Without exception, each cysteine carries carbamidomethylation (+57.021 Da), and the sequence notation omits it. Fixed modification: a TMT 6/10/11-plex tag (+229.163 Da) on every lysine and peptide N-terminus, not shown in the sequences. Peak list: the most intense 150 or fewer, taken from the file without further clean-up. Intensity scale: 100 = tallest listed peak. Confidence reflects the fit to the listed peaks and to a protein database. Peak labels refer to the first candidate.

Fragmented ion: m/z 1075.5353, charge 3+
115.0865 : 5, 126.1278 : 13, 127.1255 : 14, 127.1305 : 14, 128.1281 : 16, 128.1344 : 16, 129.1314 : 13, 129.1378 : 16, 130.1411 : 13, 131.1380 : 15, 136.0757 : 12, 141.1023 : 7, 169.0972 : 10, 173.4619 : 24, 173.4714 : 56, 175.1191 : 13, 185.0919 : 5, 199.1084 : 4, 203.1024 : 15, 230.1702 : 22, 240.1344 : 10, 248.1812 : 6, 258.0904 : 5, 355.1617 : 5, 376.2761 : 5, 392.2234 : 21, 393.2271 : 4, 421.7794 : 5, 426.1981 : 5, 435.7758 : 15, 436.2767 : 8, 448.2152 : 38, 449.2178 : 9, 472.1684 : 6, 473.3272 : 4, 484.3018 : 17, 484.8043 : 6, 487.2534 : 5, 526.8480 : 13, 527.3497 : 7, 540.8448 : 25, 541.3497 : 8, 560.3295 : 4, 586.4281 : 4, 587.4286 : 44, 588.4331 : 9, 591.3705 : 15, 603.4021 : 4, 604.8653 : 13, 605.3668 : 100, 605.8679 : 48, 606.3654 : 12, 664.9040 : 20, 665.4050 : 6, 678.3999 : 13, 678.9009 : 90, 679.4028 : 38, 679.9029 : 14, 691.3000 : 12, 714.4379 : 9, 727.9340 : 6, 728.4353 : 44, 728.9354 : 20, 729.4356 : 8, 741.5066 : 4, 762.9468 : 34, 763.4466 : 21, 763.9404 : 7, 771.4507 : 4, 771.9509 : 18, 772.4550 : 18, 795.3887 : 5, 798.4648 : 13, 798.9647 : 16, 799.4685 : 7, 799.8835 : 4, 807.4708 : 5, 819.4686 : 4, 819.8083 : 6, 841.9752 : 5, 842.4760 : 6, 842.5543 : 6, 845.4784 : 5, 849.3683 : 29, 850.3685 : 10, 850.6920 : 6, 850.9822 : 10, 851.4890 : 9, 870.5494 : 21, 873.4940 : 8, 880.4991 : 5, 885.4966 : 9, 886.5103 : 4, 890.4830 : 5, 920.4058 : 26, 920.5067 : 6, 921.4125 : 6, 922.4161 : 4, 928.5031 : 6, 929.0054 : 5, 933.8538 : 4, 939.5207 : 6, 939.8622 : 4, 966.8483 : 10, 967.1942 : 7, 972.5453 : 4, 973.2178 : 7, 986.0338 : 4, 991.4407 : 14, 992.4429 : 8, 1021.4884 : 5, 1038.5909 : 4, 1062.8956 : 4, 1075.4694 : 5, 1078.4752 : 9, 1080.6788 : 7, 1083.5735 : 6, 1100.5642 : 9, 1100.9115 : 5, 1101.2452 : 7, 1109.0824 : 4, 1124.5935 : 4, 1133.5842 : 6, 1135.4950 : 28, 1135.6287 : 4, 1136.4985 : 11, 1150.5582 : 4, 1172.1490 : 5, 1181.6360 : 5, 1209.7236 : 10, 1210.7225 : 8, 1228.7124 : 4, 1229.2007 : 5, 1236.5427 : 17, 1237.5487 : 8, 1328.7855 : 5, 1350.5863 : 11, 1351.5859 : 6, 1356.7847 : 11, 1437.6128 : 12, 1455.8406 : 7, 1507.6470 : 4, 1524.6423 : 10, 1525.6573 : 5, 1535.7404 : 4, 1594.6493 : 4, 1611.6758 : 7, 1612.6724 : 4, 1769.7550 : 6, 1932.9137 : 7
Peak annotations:
m/z 175.1191: y1
m/z 448.2152: y4
m/z 691.3000: y7
m/z 849.3683: y9
m/z 920.4058: y10
m/z 991.4407: y11
m/z 1078.4752: y12
m/z 1135.4950: y13
m/z 1236.5427: y14
m/z 1350.5863: y15
m/z 1437.6128: y16
m/z 1524.6423: y17
m/z 1611.6758: y18
m/z 1769.7550: y20
m/z 587.4286: b1
m/z 741.5066: b3
m/z 870.5494: b4
m/z 435.7758: b4++
m/z 484.3018: b5++
m/z 1080.6788: b6
m/z 540.8448: b6++
m/z 1209.7236: b7
m/z 605.3668: b7++
m/z 1356.7847: b8
m/z 678.9009: b8++
m/z 728.4353: b9++
m/z 771.9509: b10++
m/z 807.4708: b11++
m/z 850.9822: b12++
m/z 1594.6493: y18-NH3
m/z 762.9468: b10-H2O++
m/z 798.4648: b11-H2O++
m/z 841.9752: b12-H2O++
m/z 842.4760: b12-NH3++
m/z 885.4966: b13-H2O++
m/z 986.0338: b15-H2O++
m/z 1109.0824: b18-NH3++
m/z 842.5543: a4
m/z 487.2534: int(PIEF)
m/z 230.1702: whole tag
m/z 126.1278: reporter
m/z 127.1255: reporter
m/z 127.1305: reporter
m/z 128.1281: reporter
m/z 128.1344: reporter
m/z 129.1314: reporter
m/z 129.1378: reporter
m/z 130.1411: reporter
m/z 131.1380: reporter
m/z 436.2767: b4++ 13C
m/z 449.2178: y4 13C
m/z 484.8043: b5++ 13C
m/z 541.3497: b6++ 13C
m/z 588.4331: b1 13C
m/z 605.8679: b7++ 13C
m/z 606.3654: b7++ 13C2
m/z 679.4028: b8++ 13C
m/z 679.9029: b8++ 13C2
m/z 728.9354: b9++ 13C
m/z 729.4356: b9++ 13C2
m/z 763.4466: b10-H2O++ 13C
m/z 772.4550: b10++ 13C
m/z 798.9647: b11-H2O++ 13C
m/z 799.4685: b11-H2O++ 13C2
m/z 850.3685: y9 13C
m/z 851.4890: b12++ 13C
m/z 921.4125: y10 13C
m/z 922.4161: y10 13C2
m/z 992.4429: y11 13C
m/z 1136.4985: y13 13C
m/z 1210.7225: b7 13C
m/z 1237.5487: y14 13C
m/z 1351.5859: y15 13C
m/z 1525.6573: y17 13C
m/z 1612.6724: y18 13C
ID: KPGEPIEFVSASSSNTGSAAGTGADSGER
Match probability: 90%
Runners-up: none found
Modified residues: only the fixed ones; Formula: C129[13C]8H220N36[15N]2O51; Error: -4.9 ppm; Matched intensity: 69%; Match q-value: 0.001; Protein: HCNGP-like protein (CTHT_0003720, G0RZP7); Position in protein: 284-312; Organism: Chaetomium thermophilum; Order not fixed by the main ion series: P2-G3, G21-T22, G23-D25, S26-E28

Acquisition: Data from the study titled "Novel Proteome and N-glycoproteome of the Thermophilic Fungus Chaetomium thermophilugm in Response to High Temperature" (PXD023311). Source species: Thermochaetoides thermophila. The sample: strain: CGMCC 3.17990; material: mycelium; medium: CCM medium; time: 3 days growth; temperature: 30, 50 and 55 °C mixed in one TMT set; fraction: 1. Protease for the digest: trypsin. Spectra were recorded on Q Exactive Plus using HCD fragmentation.